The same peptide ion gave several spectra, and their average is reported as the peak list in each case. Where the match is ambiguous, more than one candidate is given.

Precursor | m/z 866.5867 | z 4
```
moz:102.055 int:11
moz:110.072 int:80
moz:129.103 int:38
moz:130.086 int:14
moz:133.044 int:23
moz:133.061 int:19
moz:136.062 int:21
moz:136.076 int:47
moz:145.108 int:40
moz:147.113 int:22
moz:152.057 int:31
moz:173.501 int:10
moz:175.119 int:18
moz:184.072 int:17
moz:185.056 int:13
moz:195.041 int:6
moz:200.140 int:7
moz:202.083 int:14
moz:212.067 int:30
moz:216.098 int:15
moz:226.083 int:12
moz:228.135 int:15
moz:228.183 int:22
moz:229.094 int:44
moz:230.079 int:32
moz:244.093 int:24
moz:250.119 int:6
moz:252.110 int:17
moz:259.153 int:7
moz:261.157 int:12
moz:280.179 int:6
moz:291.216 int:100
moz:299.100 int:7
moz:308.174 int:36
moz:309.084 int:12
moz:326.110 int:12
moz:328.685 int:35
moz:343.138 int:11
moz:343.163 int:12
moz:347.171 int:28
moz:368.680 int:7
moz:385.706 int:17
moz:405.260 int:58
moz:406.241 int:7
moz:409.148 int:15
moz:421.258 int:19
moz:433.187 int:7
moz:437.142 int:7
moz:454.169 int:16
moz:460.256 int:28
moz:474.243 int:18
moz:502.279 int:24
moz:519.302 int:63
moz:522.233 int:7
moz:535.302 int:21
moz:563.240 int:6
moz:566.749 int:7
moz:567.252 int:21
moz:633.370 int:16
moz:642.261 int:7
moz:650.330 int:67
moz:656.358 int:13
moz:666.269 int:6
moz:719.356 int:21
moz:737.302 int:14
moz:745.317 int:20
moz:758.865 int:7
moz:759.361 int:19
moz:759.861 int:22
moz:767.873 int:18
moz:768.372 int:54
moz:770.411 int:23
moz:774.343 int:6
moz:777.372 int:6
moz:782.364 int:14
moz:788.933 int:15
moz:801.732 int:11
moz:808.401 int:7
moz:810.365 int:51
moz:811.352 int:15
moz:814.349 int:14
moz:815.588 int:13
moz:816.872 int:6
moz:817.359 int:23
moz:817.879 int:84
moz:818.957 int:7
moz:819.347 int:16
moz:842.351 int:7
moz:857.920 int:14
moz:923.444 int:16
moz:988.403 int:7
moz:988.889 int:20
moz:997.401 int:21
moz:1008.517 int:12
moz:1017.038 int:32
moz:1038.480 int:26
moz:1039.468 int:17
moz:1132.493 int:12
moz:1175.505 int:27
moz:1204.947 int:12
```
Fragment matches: [(291.216, "y1 +K[iTRAQ4plex]"), (405.260, "y2 +N"), (519.302, "y3 +N"), (656.358, "y4 +H"), (328.685, "y4(2+)"), (770.411, "y5 +N"), (385.706, "y5(2+)"), (1132.493, "y8 +C[Carbamidomethyl]SD"), (566.749, "y8(2+)"), (745.317, "y11(2+) +NNE"), (308.174, "b1 +[iTRAQ4plex]-Y"), (421.258, "b2 +I"), (535.302, "b3 +N"), (650.330, "b4 +D"), (810.365, "b5 +C[Carbamidomethyl]"), (923.444, "b6 +I"), (1038.480, "b7 +D"), (502.279, "y3-NH3"), (280.179, "a1"), (782.364, "a5"), (343.163, "internal IND"), (454.169, "internal SDNH"), (102.055, "imm. E"), (110.072, "imm. H"), (133.044, "imm. C(cam)"), (136.076, "imm. Y"), (145.108, "intact tag"), (1039.468, "b7+i")]
Best hit: [iTRAQ4plex]-YINDC[Carbamidomethyl]IDNEC[Carbamidomethyl]S[Phospho]DNHNNEC[Carbamidomethyl]SDNHNNK[iTRAQ4plex], probability 99%
Elemental formula: C126[13C]6H200N43[15N]2O57PS3; Explained intensity: 42%; Bond coverage: 14 of 24; Residues the ladder does not order: N8-H14, N15-E17, C18-D20

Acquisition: Species sampled: Plasmodium falciparum. Fragmented by HCD.